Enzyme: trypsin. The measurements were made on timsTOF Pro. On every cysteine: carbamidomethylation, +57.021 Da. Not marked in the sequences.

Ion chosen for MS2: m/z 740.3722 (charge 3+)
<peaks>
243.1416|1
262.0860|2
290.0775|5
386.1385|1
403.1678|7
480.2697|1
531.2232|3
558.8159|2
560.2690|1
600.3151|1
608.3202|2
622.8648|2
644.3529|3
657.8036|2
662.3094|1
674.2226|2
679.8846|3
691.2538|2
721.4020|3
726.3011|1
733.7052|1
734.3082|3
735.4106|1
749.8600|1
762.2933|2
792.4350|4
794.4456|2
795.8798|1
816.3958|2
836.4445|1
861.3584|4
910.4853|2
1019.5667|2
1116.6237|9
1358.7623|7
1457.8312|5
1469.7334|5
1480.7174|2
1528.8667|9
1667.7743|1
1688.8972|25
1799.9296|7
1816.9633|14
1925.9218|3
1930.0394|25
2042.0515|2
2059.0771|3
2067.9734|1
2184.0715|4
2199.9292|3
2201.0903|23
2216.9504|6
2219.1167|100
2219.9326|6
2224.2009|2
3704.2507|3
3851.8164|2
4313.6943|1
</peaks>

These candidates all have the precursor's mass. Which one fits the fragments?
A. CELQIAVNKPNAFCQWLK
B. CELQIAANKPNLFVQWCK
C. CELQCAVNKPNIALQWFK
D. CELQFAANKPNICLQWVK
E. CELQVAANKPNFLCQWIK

Candidate C. b and y ions matched in the spectrum: 7 for A, 7 for B, 25 for C, 7 for D and 7 for E.

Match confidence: confident, 99%
Ion assignments:
- 262.0860: a_2
- 290.0775: b_2
- 403.1678: b_3
- 480.2697: y_3
- 531.2232: b_4
- 558.8159: y_9 2+
- 608.3202: y_4
- 622.8648: y_10 2+
- 657.8036: b_11 2+
- 674.2226: b_5-NH3
- 679.8846: y_11 2+
- 691.2538: b_5
- 721.4020: y_5
- 749.8600: b_13 2+
- 762.2933: b_6
- 792.4350: y_6
- 836.4445: y_14-NH3 2+
- 861.3584: b_7
- 1019.5667: y_8
- 1116.6237: y_9
- 1358.7623: y_11
- 1457.8312: y_12
- 1480.7174: b_13-H2O
- 1528.8667: y_13
- 1688.8972: y_14
- 1799.9296: y_15-NH3
- 1816.9633: y_15
- 1925.9218: b_16
- 1930.0394: y_16
- 2042.0515: y_17-NH3
- 2059.0771: y_17
- 2219.1167: parent